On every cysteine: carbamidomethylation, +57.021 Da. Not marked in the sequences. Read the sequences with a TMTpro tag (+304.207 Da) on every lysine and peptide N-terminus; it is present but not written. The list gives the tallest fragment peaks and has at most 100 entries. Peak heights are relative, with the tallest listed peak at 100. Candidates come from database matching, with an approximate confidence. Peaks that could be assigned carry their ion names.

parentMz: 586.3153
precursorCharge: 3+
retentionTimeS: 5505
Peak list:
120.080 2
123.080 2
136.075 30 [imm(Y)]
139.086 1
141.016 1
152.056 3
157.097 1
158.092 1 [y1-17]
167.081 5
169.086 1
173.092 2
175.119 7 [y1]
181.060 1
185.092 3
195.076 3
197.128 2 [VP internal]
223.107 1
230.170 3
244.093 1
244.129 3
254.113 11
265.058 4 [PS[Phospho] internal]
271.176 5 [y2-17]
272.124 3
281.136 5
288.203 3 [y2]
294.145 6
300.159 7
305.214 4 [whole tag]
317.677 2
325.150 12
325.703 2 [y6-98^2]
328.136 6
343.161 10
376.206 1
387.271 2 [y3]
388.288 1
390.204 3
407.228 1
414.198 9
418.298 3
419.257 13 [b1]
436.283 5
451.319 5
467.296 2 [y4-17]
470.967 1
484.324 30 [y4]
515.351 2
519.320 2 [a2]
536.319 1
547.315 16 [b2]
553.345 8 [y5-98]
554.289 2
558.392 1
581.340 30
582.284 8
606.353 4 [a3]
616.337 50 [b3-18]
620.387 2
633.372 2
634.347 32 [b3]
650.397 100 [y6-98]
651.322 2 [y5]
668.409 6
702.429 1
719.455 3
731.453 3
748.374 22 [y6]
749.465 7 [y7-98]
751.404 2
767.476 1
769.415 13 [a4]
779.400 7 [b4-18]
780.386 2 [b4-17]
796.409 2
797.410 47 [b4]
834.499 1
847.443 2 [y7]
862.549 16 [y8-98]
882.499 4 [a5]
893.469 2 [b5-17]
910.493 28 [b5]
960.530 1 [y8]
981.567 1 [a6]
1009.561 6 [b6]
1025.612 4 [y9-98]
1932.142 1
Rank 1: NQSYLVPS[Phospho]PVLR
Estimated probability: 0.99
Modifications: phosphorylation on S8 | Precursor error: -0.3 ppm | Intensity explained: 71% | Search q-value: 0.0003 | Observed mass: 1755.924 Da

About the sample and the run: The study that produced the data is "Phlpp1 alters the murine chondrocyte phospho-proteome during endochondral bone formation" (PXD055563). Sample origin: Mus musculus. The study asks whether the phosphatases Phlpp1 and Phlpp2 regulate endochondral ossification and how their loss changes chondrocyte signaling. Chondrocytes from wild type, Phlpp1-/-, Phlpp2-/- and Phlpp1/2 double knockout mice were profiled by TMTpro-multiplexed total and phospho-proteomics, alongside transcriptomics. Experimental condition: material: chondrocytes; extract: phosphopeptide enriched (Fe-NTA); fraction: 12. Digestion enzyme: trypsin. MS/MS acquired on Orbitrap Fusion Lumos.